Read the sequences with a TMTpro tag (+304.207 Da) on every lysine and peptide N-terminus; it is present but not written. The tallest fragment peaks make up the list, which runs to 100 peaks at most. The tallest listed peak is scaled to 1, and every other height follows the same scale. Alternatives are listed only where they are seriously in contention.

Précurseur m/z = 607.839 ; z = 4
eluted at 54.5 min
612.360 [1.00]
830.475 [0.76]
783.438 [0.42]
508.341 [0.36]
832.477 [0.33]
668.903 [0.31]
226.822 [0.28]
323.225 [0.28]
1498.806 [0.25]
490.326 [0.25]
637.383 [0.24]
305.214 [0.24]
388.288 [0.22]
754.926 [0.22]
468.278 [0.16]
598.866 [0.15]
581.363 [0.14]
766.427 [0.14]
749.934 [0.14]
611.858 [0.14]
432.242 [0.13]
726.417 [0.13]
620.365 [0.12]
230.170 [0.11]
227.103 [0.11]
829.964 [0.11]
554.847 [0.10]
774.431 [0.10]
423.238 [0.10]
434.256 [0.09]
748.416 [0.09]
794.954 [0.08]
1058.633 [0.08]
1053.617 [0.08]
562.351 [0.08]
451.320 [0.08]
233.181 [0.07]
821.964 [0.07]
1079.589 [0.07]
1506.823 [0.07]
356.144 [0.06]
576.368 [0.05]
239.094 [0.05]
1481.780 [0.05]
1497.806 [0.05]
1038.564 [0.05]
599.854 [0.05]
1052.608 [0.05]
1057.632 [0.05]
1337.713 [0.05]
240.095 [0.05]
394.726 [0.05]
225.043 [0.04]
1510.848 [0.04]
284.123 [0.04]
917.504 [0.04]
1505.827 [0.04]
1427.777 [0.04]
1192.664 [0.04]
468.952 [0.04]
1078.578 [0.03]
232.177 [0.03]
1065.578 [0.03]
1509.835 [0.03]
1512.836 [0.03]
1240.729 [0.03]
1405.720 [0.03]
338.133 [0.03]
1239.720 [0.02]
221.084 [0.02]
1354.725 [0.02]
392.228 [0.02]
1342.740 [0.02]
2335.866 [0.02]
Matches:
  ELKEDIN(deam)GGPEEKG - 0.99
Mods: deamidation on N7
Observed mass: 2427.327 Da
Peaks accounted for: int PE 227.103; int GPE 284.123; cleaved tag 305.214; int PEE-H2O 338.133; int PEE 356.144; y5-H2O 2+ 423.238; y5 2+ 432.242; b1 434.256; b3 2+ 490.326; y2 508.341; b4 2+ 554.847; int KE 562.351; b5 2+ 612.360; y3 637.383; b6 2+ 668.903; b7 2+ 726.417; y4-H2O 748.416; b8 2+ 754.926; y4 766.427; b9-H2O 2+ 774.431; b9 2+ 783.438

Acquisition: The proteins underwent trypsin digestion. The peptides were measured on Orbitrap Fusion Lumos.